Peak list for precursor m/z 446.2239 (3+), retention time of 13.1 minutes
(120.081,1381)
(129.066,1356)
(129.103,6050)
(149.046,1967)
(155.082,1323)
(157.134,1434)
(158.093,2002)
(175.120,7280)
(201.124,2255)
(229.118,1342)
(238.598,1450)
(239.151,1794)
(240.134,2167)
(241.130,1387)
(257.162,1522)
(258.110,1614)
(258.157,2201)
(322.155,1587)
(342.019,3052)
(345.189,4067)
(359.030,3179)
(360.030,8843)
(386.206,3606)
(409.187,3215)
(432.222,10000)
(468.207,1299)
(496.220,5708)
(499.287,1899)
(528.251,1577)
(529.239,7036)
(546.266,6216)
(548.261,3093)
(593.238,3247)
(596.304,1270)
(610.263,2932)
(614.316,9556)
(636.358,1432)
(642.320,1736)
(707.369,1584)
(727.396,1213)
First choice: KQELDLNSSM[Oxidation]R (firm, 99%)
Elemental formula: C53H93N17O21S
Error: +3.4 ppm
Intensity explained: 57%
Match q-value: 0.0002
Protein: Protein PALS1 (PALS1, Q8N3R9)
Position in protein: 76-86
Protein's organism: Homo sapiens
Stretches of unproven order: K1-Q2
Peaks accounted for:
mz,ion
432.222,y4-CH4SO
614.316,b5
175.120,y1
546.266,y5-CH4SO
496.220,y4
345.189,y3-CH4SO
386.206,b3
593.238,y5-NH3
409.187,y3
610.263,y5
258.157,y2-CH4SO
240.134,b2-NH3
158.093,y1-NH3
499.287,b4
239.151,b2-H2O
322.155,y2
257.162,b2
596.304,b5-H2O
727.396,b6

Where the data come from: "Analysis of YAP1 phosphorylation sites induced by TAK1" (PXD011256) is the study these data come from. Source organism: Homo sapiens. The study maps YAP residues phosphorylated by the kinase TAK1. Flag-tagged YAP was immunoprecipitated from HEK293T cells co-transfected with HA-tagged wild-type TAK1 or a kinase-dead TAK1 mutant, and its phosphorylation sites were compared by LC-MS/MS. Digestion: trypsin. Tandem mass spectra were obtained on LTQ Orbitrap Elite by means of HCD fragmentation.